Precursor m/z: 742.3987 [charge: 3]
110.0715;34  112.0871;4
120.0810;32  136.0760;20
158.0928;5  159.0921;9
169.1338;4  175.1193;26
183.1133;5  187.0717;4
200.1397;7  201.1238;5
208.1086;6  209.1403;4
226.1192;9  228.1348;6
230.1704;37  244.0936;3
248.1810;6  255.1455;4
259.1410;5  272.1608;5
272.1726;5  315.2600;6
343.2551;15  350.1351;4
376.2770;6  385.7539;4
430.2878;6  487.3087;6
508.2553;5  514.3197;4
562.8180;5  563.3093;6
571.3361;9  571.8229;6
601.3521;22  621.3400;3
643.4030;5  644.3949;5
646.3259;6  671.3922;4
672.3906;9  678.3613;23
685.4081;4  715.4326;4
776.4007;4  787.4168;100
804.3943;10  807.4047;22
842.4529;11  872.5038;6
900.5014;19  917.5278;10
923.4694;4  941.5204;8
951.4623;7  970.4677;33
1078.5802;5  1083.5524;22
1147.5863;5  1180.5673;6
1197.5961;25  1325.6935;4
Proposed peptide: LSGNADLK(tmt)NLYEGLTMTR, probability 99%
Theoretical neutral mass: 2224.1725 Da
Mass error: +0.8 ppm
Bond coverage: 9 of 17
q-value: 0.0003
Species: Drosophila melanogaster
Order not shown by the fragments: L1-S2, G3-K8, T15-T17
Peak assignments: 230.1704: whole tag; 970.4677: y8; 175.1193: y1; 1197.5961: y10; 678.3613: y6; 1083.5524: y9; 807.4047: y7; 136.0760: immonium Y; 571.8229: b9(2+); 563.3093: b9-NH3(2+); 1180.5673: y10-NH3; 158.0928: y1-NH3; 562.8180: b9-H2O(2+); 508.2553: y4; 259.1410: y2-NH3; 272.1608: internal-GLT; 201.1238: b2; 183.1133: b2-H2O; 112.0871: immonium R-NH3; 350.1351: internal-YEG; 621.3400: y5

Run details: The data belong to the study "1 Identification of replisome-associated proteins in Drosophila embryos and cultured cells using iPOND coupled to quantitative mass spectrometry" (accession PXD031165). The sample was taken from Drosophila melanogaster. Conditions of this sample: extract: iPOND streptavidin pull-down of EdU-labelled nascent chromatin; multiplexed conditions: EdU pulse and thymidine chase replicates. The proteins had been digested by trypsin. Note that fragmentation was by HCD.